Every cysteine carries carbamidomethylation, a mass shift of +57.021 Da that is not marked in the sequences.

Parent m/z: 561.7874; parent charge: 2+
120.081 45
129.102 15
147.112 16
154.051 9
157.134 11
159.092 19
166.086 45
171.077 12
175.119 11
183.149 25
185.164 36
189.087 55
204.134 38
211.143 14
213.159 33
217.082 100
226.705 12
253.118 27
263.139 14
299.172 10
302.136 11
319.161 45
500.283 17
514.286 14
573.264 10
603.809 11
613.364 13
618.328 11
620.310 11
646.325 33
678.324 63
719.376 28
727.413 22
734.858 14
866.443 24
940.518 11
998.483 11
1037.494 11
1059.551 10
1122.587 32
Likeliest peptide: VIVSDVQESF - high
Chemical formula: C50H79N11O18
Error: -0.2 ppm
Bond coverage: 4 of 9
Taxon: Homo sapiens
Stretches of unproven order: V1-I2, V3-D5, V6-E8
Ion assignments: 166.086: y1 | 253.118: y2 | 213.159: b2 | 514.286: b5 | 185.164: a2 | 302.136: int(VSD) | 120.081: immonium F

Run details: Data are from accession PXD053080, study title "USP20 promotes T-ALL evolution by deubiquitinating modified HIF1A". The analysed material came from Homo sapiens. Recorded for this sample: material: cell lysate immunoprecipitate; genotype: USP20-Flag overexpression; treatment: anti-Flag (USP20-Flag) pull-down. Proteins were subjected to digestion with trypsin. Note that the instrument was Orbitrap Exploris 480. Fragments with a clear isotope pattern were recalculated as singly charged ions.